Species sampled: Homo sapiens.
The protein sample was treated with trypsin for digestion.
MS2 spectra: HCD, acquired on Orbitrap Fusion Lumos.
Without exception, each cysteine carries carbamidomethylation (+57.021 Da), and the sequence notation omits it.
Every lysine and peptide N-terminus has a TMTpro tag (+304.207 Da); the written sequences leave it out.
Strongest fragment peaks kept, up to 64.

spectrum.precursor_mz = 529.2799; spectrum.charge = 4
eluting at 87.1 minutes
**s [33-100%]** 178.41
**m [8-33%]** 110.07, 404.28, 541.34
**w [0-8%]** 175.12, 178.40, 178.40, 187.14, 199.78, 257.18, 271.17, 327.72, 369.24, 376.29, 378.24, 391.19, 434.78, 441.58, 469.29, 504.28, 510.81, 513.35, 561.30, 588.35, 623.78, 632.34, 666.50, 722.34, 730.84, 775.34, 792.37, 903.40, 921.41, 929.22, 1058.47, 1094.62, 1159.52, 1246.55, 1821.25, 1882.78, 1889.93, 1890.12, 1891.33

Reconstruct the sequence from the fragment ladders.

The neutral mass of the precursor (m/z 529.2799, 4+) is 2113.090 Da.

y ladder, starting at 19.018 for water plus a proton, read from the C-terminus:
y1 175.12: +156.10 = R
y3 391.19: +216.07 = tentatively D + T, or E + S, order unknown
y4 504.28: +113.09 = L/I
y5 561.30: +57.02 = G
y6 632.34: +71.04 = A
y7 792.37: +160.03 = C(+57.02)
y8 921.41: +129.04 = E
y9 1058.47: +137.06 = H
y10 1159.52: +101.05 = T
y11 1246.55: +87.03 = S
From the final y ion to the whole peptide (MH+): 867.55 = tentatively K(+304.21) + M, after taking off the terminal +304.21, order unknown

b series read N-terminus first; origin at a proton (1.007):
b1 404.28: +403.27 = V with the terminal +304.21
b2 541.34: +137.06 = H

b 541.34 plus y 1246.55 differs from the neutral mass plus two protons by 327.22 = an open gap

Sequence with mass gaps: VH[327.22]STHECAGL[216.07]R. L is written for L/I.

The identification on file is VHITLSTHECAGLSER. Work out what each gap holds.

Gap 327.22 -> ITL (327.216)
Gap 216.07 -> SE (216.075)
The whole peptide comes to 2113.091 Da, against 2113.090 measured.

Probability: 0.99
Peak identities:
y1 175.12
y3 391.19
y4 504.28
y5 561.30
y6 632.34
y7 792.37
y8 921.41
y9 1058.47
y10 1159.52
y11 1246.55
y11++ 623.78
y13++ 730.84
b1 404.28
b2 541.34
b2++ 271.17
b3++ 327.72
b4++ 378.24
b5++ 434.78
b9+++ 441.58
y7-NH3 775.34
y8-H2O 903.40
y13-NH3++ 722.34
b4-H2O++ 369.24
b6-H2O++ 469.29
b8-H2O++ 588.35
a1 376.29
a2 513.35
Imm-H 110.07